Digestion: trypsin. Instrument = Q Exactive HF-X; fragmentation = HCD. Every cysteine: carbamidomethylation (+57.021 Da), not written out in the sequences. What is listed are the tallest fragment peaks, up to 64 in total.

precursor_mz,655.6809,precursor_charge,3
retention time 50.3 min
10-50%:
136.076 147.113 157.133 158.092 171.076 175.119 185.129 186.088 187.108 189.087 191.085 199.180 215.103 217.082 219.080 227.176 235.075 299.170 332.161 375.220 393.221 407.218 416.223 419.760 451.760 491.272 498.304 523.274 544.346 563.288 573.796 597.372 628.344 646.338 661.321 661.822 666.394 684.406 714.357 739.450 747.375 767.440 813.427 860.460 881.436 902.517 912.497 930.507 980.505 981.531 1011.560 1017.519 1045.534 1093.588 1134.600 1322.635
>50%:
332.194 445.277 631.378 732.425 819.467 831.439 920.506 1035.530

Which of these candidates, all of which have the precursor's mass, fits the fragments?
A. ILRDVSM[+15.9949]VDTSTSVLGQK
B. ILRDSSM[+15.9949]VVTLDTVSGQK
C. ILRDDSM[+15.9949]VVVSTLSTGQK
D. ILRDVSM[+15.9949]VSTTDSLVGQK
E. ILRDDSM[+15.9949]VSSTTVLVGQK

A = ILRDVSM[+15.9949]VDTSTSVLGQK. Matched b and y ions stand at 19 for A, 4 for B, 7 for C, 13 for D and 7 for E.

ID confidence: 99%
What each peak is: {"147.11": "y_1", "158.09": "internal GQ-CO", "171.08": "internal TS-H2O", "186.09": "internal GQ", "187.11": "internal VS", "189.09": "internal TS", "199.18": "a_2", "215.10": "internal DV", "217.08": "internal DT", "227.18": "b_2", "235.08": "internal SM[+15.9949]", "299.17": "internal LGQ", "332.19": "y_3", "407.22": "b_7-H2O^2+", "416.22": "b_7^2+", "445.28": "y_4", "498.30": "b_4", "523.27": "b_9^2+", "544.35": "y_5", "573.80": "b_10^2+", "597.37": "b_5", "631.38": "y_6", "666.39": "b_6-H2O", "684.41": "b_6", "732.43": "y_7", "767.44": "b_7-CH4SO", "813.43": "b_7-H2O", "831.44": "b_7", "902.52": "a_8", "912.50": "b_8-H2O", "920.51": "y_9", "930.51": "b_8", "981.53": "b_9-CH4SO", "1017.52": "y_10-H2O", "1035.53": "y_10", "1045.53": "b_9", "1134.60": "y_11"}
Likely also present: M[+15.9949]ALVGDAAGYVTK [z=2] - b_2 219.08, b_3 332.16, y_9 881.44, y_10 980.51, y_11 1093.59